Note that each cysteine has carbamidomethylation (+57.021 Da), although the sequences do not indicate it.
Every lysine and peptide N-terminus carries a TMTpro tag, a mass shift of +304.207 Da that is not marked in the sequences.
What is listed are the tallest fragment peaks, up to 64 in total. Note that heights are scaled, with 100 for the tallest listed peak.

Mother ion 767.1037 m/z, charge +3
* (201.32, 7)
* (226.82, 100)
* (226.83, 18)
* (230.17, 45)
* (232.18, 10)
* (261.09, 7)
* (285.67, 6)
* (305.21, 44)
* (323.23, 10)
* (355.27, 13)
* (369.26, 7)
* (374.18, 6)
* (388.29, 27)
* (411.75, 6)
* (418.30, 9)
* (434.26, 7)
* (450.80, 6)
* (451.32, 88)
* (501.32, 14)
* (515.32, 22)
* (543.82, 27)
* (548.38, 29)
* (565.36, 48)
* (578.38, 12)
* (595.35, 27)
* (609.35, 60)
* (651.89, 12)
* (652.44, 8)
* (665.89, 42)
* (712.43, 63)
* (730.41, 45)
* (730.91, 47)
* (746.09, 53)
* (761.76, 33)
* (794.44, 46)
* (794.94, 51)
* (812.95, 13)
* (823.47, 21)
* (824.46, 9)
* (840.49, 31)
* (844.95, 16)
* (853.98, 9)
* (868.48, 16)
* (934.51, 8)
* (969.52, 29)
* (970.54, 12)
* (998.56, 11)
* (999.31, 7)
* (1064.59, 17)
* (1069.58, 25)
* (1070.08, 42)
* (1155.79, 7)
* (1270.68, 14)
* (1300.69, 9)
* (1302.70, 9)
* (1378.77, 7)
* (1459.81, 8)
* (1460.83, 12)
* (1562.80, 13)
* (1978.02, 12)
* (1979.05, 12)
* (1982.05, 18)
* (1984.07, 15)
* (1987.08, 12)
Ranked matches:
  KYEGMLEQFNK (prob. 99%)
Precursor mass error: +1.3 ppm
Protein: Endonuclease MutS2 (mutS, Q6MNH7)
Protein positions: 547-557
Species: Bdellovibrio bacteriovorus
Precursor neutral mass: 2298.289 Da
Annotated peaks: 451.32 -> y(1), 712.43 -> y(3), 609.35 -> b(5)^2+, 794.94 -> b(8)^2+ iso1, 565.36 -> y(2), 730.91 -> b(7)^2+ iso1, 794.44 -> b(8)^2+, 730.41 -> b(7)^2+, 305.21 -> intact tag, 665.89 -> b(6)^2+, 840.49 -> y(4), 969.52 -> y(5), 543.82 -> b(4)^2+, 515.32 -> b(3)^2+, 823.47 -> y(4)-17, 1270.68 -> y(8), 1562.80 -> y(10), 1459.81 -> b(7), 369.26 -> b(1)^2+, 450.80 -> b(2)^2+

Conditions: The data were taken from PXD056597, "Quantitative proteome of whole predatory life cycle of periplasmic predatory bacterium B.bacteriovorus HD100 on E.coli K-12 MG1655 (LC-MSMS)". Sample origin: Bdellovibrio bacteriovorus HD100. Sample details: strain: HD100 and K-12 MG1655; material: cell pellet; genotype: wild type; medium: Ca/HEPES buffer. The protease used was trypsin. The instrument used was Orbitrap Fusion Lumos.